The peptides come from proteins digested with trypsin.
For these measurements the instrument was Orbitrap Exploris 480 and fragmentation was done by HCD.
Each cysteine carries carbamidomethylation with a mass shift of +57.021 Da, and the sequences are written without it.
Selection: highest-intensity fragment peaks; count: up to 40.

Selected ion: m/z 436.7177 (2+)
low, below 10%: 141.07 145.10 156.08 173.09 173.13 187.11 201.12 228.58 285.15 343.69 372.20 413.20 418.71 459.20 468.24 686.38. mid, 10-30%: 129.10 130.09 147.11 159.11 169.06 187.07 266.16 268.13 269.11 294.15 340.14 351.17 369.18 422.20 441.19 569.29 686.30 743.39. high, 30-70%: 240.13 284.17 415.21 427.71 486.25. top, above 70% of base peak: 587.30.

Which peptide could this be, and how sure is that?
EGVTAMHK (prob. 0.99)

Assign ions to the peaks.
y5+ (587.30), y4+ (486.25), y2+ (284.17), parent-H2O++ (427.71), y3+ (415.21), b2+ (187.07), b2-H2O+ (169.06), y1-H2O+ (129.10), b4-H2O+ (369.18), y5++ (294.15), y1+ (147.11), y2-H2O+ (266.16), int. MH (269.11), int. TAMH (441.19), y1-NH3+ (130.09), y5-H2O+ (569.29), y7+ (743.39), int. AMH (340.14), b3-H2O+ (268.13), int. VT (201.12), int. VT-CO (173.13), y4-H2O+ (468.24), int. TA-CO (145.10), y5-H2O++ (285.15), y6++ (343.69), y7++ (372.20), int. TA (173.09)

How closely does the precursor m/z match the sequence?
Calculation gives m/z 436.7184, hence an error of -1.5 ppm.

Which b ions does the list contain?
b2.

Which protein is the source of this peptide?
ATPase family AAA domain-containing protein 3A (ATAD3A, Q9NVI7), residues 387 to 394 (not unique: other genes encoding it, 2).

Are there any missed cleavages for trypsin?
None were missed.